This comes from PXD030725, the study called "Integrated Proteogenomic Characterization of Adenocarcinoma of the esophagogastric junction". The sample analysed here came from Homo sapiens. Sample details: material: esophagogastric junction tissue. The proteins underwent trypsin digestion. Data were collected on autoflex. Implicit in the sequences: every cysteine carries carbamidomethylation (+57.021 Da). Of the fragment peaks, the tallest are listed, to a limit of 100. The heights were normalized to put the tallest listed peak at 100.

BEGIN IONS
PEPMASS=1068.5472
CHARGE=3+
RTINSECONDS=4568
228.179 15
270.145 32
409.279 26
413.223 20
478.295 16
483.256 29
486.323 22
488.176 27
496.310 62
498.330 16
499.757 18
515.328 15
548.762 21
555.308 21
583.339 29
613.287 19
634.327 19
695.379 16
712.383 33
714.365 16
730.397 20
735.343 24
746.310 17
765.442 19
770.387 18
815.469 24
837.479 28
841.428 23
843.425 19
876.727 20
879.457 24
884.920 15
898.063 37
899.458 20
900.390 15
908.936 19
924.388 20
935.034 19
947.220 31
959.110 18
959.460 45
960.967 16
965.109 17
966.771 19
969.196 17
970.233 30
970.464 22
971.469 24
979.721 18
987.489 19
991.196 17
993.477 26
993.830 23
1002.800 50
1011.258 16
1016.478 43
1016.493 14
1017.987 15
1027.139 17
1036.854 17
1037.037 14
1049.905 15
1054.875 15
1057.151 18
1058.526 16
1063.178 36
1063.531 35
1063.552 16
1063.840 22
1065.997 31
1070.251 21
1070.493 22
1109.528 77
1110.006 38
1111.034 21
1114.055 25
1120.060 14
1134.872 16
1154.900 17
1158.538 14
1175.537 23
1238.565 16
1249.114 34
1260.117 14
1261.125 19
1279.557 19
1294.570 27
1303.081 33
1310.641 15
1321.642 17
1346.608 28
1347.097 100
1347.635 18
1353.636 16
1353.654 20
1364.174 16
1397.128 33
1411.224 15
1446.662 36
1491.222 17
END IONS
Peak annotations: none made
Putative peptide: no confident match
Neutral mass: 3202.620 Da